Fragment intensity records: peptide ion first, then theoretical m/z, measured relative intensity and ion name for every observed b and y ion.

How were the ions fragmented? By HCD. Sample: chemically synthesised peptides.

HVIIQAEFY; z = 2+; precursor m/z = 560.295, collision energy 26
182.081  40 "y1"
237.135  4 "b2"
296.184  6 "b5++"
329.150  52 "y2"
331.703  12 "b6++"
350.219  7 "b3"
396.224  13 "b7++"
458.192  1 "y3"
463.303  10 "b4"
529.229  1 "y4"
591.361  22 "b5"
657.288  1 "y5"
662.398  25 "b6"
791.441  100 "b7"
938.509  32 "b8"

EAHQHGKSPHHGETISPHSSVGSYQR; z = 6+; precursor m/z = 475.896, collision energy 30
175.119  16 "y1"
233.624  14 "y3++"
277.140  8 "y4++"
303.178  100 "y2"
394.694  8 "b7++"
416.199  16 "b11+++"
435.206  8 "b12+++"
466.241  63 "y3"
478.220  19 "b13+++"
510.746  10 "y9++"
511.903  11 "b14+++"
553.273  20 "y4"
555.265  20 "b10++"
578.608  8 "b16+++"
603.263  7 "b5"
610.294  18 "y5"
610.959  7 "b17+++"

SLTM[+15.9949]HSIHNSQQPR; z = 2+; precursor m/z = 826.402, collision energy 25
272.172  37 "y2"
586.265  28 "b5"
615.321  36 "y5"
726.344  53 "y12++"
729.364  35 "y6"
786.381  31 "b7"
866.423  100 "y7"
979.507  42 "y8"
1066.539  40 "y9"
1252.574  22 "b11"
1380.632  35 "b12"

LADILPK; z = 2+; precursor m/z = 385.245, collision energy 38
147.113  19 "y1"
185.128  9 "b2"
244.166  100 "y2"
300.155  24 "b3"
357.250  9 "y3"
470.334  2 "y4"
585.361  4 "y5"
656.398  4 "y6"

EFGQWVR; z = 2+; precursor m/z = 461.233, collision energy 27
175.119  44 "y1"
274.187  39 "y2"
277.118  6 "b2"
294.666  3 "y4++"
323.177  3 "y5++"
396.711  5 "y6++"
460.267  100 "y3"
588.325  14 "y4"
645.347  95 "y5"
792.415  7 "y6"

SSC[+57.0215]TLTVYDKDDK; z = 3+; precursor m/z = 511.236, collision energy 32
147.113  31 "y1"
175.071  57 "b2"
253.134  3 "y4++"
262.140  71 "y2"
310.648  3 "y5++"
335.102  6 "b3"
377.167  19 "y3"
392.180  12 "y6++"
436.150  3 "b4"
441.714  11 "y7++"
492.238  29 "y8++"
505.262  40 "y4"
548.780  22 "y9++"
599.304  29 "y10++"
620.289  47 "y5"
679.319  33 "y11++"
722.835  10 "y12++"
783.352  100 "y6"
882.420  44 "y7"
983.468  72 "y8"
1096.552  25 "y9"
1197.600  7 "y10"

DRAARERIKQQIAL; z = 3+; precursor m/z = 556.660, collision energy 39
132.102  94 "y1"
203.139  78 "y2"
272.135  13 "b2"
285.659  15 "b5++"
350.180  11 "b6++"
414.210  6 "b4"
428.231  20 "b7++"
484.773  50 "b8++"
548.820  21 "b9++"
570.311  8 "b5"
612.850  82 "b10++"
676.879  100 "b11++"
698.923  20 "y12++"
733.421  12 "b12++"
768.940  14 "b13++"

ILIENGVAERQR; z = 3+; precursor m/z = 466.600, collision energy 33
175.119  6 "y1"
227.175  11 "b2"
230.143  1 "y3++"
303.178  1 "y2"
408.228  3 "y7++"
459.279  1 "y3"
465.249  17 "y8++"
529.771  26 "y9++"
586.313  100 "y10++"
640.366  16 "b6"
642.855  48 "y11++"
659.358  1 "y5"

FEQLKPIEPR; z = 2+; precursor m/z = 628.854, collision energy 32
175.119  4 "y1"
272.172  56 "y2"
277.118  17 "b2"
306.179  1 "y5++"
370.227  3 "y6++"
401.214  2 "y3"
405.177  45 "b3"
426.769  1 "y7++"
490.798  6 "y8++"
514.298  2 "y4"
518.261  9 "b4"
555.319  6 "y9++"
611.351  100 "y5"
646.356  1 "b5"
739.446  28 "y6"
743.409  1 "b6"
852.530  16 "y7"
856.493  1 "b7"
980.589  8 "y8"
985.535  5 "b8"
1109.631  1 "y9"

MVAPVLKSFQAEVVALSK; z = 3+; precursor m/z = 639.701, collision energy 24
147.113  1 "y1"
231.116  44 "b2"
234.145  2 "y2"
302.153  27 "b3"
347.229  1 "y3"
408.745  1 "y8++"
418.266  2 "y4"
472.774  1 "y9++"
498.274  1 "b5"
517.334  3 "y5"
551.310  1 "b10++"
586.828  1 "b11++"
611.359  1 "b6"
616.403  4 "y6"
651.350  2 "b12++"
653.872  3 "y12++"
700.884  1 "b13++"
710.414  6 "y13++"
745.445  3 "y7"
759.948  7 "y14++"
785.937  1 "b15++"
808.475  100 "y15++"
816.483  6 "y8"
843.993  100 "y16++"
893.527  10 "y17++"
944.541  2 "y9"
1091.609  1 "y10"
1178.642  3 "y11"